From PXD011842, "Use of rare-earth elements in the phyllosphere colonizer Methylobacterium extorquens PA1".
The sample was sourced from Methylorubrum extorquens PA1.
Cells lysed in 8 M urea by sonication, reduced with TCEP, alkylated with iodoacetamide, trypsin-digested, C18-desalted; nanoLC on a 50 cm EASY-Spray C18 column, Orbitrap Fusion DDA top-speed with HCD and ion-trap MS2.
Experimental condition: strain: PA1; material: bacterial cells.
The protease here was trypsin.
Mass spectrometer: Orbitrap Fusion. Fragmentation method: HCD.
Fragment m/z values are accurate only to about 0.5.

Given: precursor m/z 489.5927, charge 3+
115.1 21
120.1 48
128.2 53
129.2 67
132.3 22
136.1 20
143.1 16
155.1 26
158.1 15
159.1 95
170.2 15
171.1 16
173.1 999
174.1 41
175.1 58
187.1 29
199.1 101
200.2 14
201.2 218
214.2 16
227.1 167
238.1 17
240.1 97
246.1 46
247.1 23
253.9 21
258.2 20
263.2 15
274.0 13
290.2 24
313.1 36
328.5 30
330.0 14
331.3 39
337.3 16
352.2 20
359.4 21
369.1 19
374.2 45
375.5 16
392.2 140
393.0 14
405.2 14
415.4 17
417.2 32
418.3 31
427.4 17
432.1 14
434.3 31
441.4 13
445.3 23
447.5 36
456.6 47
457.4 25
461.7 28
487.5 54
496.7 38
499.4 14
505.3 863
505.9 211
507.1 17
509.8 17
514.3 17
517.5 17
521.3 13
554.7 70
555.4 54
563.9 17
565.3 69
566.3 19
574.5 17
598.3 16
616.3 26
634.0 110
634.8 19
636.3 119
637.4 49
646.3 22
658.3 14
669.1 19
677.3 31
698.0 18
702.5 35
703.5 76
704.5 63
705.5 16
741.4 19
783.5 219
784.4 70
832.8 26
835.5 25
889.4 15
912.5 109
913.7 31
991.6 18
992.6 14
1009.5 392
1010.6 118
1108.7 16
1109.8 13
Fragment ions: {"175.1": "y1 +R", "290.2": "y2 +D", "565.3": "y4 +FK", "636.3": "y5 +A", "783.5": "y6 +F", "392.2": "y6 2+", "912.5": "y7 +E", "1009.5": "y8 +P", "505.3": "y8 2+", "554.7": "y9 2+ +V", "634.0": "y11 2+ +AS", "201.2": "b2 +TV", "359.4": "b4 +AS", "555.4": "b6 +VP", "173.1": "a2", "120.1": "immonium F", "566.3": "y4 iso1", "637.4": "y5 iso1", "784.4": "y6 iso1", "913.7": "y7 iso1", "1010.6": "y8 iso1"}
Candidates:
* TVASVPEFAFKDR (99%)
Mods: none; Calculated monoisotopic mass: 1465.7565 Da; Precursor error: -0.2 ppm; Backbone bonds with an ion: 9 of 12; From protein: Diacylglycerol kinase (dmrA, A0A1S1P1D0); Position in protein: 54-66; Protein's organism: Methylorubrum extorquens; Residues whose order the peaks leave open: T1-V2, A3-S4, F10-K11